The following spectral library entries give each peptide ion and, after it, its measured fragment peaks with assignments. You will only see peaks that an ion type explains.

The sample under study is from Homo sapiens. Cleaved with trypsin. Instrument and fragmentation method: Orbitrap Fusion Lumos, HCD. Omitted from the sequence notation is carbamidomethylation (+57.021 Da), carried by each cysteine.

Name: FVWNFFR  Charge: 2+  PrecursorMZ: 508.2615
120.08,52 = imm. F
159.09,16 = imm. W
175.12,14 = y1
219.15,55 = a2
247.14,10 = b2
305.16,3 = y2-NH3
322.19,3 = y2
376.68,8 = y5-NH3²⁺
469.26,6 = y3
499.75,3 = precursor-NH3²⁺
566.28,4 = y4-NH3
583.30,18 = y4
752.35,5 = y5-NH3
769.38,100 = y5
868.44,9 = y6
Probability correct: 0.99

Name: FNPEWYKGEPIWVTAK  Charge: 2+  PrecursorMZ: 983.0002
159.09,61 = imm. W
199.11,21 = PE-CO internal
212.10,14 = NP internal
218.15,39 = y2
227.10,74 = PE internal
245.09,17 = b2-NH3
262.12,72 = b2
319.20,75 = y3
341.15,12 = NPE internal
397.22,18 = PIW internal
413.18,49 = PEW internal
418.27,37 = y4
471.19,16 = b4-NH3
488.22,25 = b4
576.25,21 = PEWY internal
604.35,33 = y5
657.27,13 = b5-NH3
674.29,17 = b5
704.34,18 = PEWYK internal
739.39,21 = y12²⁺
814.48,57 = y7
837.36,14 = b6
852.45,68 = y14²⁺
852.95,96 = y14²⁺ isotope
874.44,12 = b14²⁺
974.50,20 = precursor-NH3²⁺
1000.55,100 = y9
1128.63,69 = y10
1151.52,25 = b9
1291.71,63 = y11
1361.65,26 = b11
1477.78,30 = y12
1478.78,31 = y12 isotope
1703.87,14 = y14
1704.87,20 = y14 isotope
Probability correct: 0.99

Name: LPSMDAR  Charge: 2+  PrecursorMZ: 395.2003
86.10,65 = imm. L/I
157.10,10 = PS-CO internal
158.09,10 = y1-NH3
159.08,15 = DA-CO internal
175.12,41 = y1
183.15,13 = a2
185.09,12 = PS internal
187.07,9 = DA internal
211.14,6 = b2
246.16,77 = y2
338.66,56 = y6²⁺
361.18,12 = y3
431.16,11 = PSMD internal
492.22,19 = y4
579.26,100 = y5
676.31,45 = y6
Probability correct: 0.99

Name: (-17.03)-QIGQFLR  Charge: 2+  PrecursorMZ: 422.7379
120.08,29 = imm. F
158.09,7 = y1-NH3
175.12,66 = y1
186.09,30 = GQ internal
197.13,95 = a2
225.12,22 = b2
271.18,6 = y2-NH3
282.15,9 = b3
288.20,45 = y2
299.17,23 = IGQ internal
302.17,10 = y5-NH3²⁺
333.16,4 = GQF internal
410.21,5 = b4
435.27,100 = y3
546.30,25 = y4-NH3
563.33,9 = y4
603.33,35 = y5-NH3
620.35,50 = y5
Probability correct: 0.99